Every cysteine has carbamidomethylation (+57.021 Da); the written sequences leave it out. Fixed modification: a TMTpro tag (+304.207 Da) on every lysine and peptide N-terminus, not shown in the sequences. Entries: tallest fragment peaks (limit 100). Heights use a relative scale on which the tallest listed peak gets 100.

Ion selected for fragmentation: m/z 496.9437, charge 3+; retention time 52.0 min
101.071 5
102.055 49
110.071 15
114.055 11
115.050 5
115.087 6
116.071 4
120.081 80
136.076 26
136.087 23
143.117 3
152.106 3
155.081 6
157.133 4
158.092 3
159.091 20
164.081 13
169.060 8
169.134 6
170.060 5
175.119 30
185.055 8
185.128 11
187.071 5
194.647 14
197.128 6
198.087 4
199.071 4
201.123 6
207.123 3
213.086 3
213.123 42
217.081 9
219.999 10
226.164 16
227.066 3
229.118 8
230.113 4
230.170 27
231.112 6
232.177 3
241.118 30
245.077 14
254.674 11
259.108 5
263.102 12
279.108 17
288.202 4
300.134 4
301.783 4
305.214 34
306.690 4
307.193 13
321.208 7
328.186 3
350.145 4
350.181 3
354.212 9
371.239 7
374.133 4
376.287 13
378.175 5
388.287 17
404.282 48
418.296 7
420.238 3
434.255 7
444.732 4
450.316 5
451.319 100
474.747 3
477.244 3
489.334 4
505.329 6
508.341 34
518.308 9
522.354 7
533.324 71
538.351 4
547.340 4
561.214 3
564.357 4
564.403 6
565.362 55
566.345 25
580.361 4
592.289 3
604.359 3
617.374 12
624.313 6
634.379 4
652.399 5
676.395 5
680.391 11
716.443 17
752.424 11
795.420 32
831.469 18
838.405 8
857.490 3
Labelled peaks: 102.055: imm E, 120.081: imm F, 226.164: y1++, 254.674: y2++, 305.214: intact tag, 376.287: a1+, 404.282: b1+, 451.319: y1+, 505.329: a2+, 508.341: y2+, 533.324: b2+, 565.362: y3+, 652.399: a3+, 676.395: y4-H2O+, 680.391: b3+, 795.420: b4+
Leading candidate: VEFDEGGK - secure
Modifications: only the fixed ones
Monoisotopic mass: 1487.8117 Da
Share of listed intensity explained: 44%
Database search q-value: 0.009
Protein match: Guanosine nucleotide diphosphate dissociation inhibitor 2 (GDI2, O24653)
Location: 258-265
Protein's organism: Arabidopsis thaliana
Residues the ladder does not order: none

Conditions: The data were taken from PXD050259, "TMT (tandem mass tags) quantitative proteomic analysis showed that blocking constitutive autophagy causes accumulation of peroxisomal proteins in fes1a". The sample was taken from Arabidopsis thaliana. Recorded for this sample: material: seedlings; medium: MS solid medium. Digestion protease: trypsin. Fragmentation was carried out by HCD, with Q Exactive HF as the instrument.